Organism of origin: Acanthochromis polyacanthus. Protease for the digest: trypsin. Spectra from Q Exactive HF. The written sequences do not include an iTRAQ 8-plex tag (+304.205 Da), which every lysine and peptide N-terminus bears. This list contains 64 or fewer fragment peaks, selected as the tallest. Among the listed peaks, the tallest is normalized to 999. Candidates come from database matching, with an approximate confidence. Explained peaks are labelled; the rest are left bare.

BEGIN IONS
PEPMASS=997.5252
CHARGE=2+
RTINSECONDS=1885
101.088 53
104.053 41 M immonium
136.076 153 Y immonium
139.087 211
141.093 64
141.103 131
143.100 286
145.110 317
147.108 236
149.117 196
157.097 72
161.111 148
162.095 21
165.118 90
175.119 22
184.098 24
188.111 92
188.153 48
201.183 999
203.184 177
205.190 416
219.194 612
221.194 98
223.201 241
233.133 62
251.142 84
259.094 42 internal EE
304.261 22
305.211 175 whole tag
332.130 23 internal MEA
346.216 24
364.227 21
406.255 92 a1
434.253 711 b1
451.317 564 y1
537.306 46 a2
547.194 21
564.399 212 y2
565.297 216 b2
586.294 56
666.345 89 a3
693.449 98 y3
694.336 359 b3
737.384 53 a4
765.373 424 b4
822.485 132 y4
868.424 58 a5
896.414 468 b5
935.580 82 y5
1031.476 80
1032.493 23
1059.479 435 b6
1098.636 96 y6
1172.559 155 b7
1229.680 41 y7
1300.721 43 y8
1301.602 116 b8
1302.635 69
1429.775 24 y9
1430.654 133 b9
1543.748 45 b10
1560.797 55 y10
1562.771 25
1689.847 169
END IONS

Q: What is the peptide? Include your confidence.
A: EMEAMYIEELK
Est. probability: 99%
Other possibilities: none in contention

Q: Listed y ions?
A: y1, y2, y3, y4, y5, y6, y7, y8, y9 and y10.